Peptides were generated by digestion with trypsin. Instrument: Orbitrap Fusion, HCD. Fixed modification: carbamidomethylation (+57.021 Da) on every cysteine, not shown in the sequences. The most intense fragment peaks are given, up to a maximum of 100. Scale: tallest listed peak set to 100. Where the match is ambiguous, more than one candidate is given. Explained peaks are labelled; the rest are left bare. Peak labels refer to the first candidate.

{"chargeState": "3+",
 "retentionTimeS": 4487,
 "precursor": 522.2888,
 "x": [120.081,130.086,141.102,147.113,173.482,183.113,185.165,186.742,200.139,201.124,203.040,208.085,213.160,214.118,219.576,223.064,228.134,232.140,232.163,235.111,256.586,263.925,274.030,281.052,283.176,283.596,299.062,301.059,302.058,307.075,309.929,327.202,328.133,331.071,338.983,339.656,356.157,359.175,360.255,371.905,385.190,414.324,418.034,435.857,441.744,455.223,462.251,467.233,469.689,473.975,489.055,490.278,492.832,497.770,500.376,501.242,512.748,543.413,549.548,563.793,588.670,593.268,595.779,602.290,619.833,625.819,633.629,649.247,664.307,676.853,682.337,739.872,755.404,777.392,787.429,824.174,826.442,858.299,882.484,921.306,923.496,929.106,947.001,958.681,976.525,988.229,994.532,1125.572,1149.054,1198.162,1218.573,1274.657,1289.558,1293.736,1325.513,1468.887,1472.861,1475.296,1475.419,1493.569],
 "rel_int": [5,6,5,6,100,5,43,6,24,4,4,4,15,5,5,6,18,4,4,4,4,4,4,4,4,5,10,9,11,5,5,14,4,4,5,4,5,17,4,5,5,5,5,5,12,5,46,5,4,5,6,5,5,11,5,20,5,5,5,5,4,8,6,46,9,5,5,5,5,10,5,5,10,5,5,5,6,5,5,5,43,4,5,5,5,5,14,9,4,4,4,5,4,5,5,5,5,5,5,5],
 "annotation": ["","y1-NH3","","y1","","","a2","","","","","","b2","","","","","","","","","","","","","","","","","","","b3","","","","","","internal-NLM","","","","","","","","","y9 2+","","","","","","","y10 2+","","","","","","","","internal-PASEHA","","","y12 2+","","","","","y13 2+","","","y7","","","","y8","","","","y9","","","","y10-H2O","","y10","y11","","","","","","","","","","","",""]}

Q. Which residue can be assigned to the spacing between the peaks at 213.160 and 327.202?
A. Spacing 114.042 -> asparagine (N), residue mass 114.043.

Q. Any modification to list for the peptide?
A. No, none.

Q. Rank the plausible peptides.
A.
  LVNLMAPASEHAALK: secure, 98%

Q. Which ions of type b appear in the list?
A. b2 and b3.